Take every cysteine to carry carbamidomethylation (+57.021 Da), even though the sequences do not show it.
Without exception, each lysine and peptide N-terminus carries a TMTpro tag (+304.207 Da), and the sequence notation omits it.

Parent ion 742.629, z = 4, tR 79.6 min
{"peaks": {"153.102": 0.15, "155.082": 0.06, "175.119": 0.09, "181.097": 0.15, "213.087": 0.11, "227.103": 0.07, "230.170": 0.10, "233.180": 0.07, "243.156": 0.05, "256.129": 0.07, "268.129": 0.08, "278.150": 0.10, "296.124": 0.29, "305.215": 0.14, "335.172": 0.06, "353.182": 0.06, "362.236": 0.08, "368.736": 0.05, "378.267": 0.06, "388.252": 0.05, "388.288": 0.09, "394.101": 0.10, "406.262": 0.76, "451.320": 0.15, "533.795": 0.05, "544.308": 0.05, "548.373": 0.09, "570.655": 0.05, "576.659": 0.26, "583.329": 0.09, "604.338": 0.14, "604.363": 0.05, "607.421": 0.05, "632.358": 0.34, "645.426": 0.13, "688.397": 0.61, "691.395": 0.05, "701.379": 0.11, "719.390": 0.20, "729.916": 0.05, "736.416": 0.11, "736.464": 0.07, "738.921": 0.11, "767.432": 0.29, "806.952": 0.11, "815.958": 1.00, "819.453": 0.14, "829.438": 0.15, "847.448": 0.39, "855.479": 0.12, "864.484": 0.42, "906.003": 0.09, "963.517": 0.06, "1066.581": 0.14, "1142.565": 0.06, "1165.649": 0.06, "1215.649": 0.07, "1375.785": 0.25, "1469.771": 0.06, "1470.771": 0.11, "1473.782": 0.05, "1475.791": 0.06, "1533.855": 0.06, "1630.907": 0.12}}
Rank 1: TPESQPDT(ph)PPGTPLVSQDEKR (confident)
Calculated monoisotopic mass: 2966.4883 Da
Bond coverage: 14 of 20
From protein: Bifunctional polynucleotide phosphatase/kinase (PNKP, Q96T60)
Precursor neutral mass: 2966.487 Da
Identified fragments: 175.119 -> y1 | 607.421 -> y2 | 736.464 -> y3 | 368.736 -> y3++ | 1066.581 -> y6 | 533.795 -> y6++ | 1165.649 -> y7 | 583.329 -> y7++ | 1375.785 -> y9 | 688.397 -> y9++ | 738.921 -> y10++ | 1533.855 -> y11 | 767.432 -> y11++ | 1630.907 -> y12 | 815.958 -> y12++ | 544.308 -> y12+++ | 864.484 -> y13++ | 576.659 -> y13+++ | 406.262 -> b1 | 632.358 -> b3 | 719.390 -> b4 | 847.448 -> b5 | 729.916 -> y10-H2O++ | 806.952 -> y12-H2O++ | 855.479 -> y13-H2O++ | 906.003 -> y14-H3PO4++ | 963.517 -> y15-H3PO4++ | 701.379 -> b4-H2O | 829.438 -> b5-H2O | 1142.565 -> b8-H3PO4 | 378.267 -> a1 | 604.363 -> a3 | 691.395 -> a4 | 819.453 -> a5 | 155.082 -> internal PG | 213.087 -> internal PD | 227.103 -> internal PE | 256.129 -> internal PGT | 353.182 -> internal PPGT | 394.101 -> internal PDT(ph) | 305.215 -> tag ion

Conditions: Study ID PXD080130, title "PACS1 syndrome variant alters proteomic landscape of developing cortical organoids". The biological material was derived from Homo sapiens. The sample: material: cortical organoids. Cleavage enzyme: trypsin. Precursors were fragmented using HCD; instrument: Orbitrap Fusion Lumos.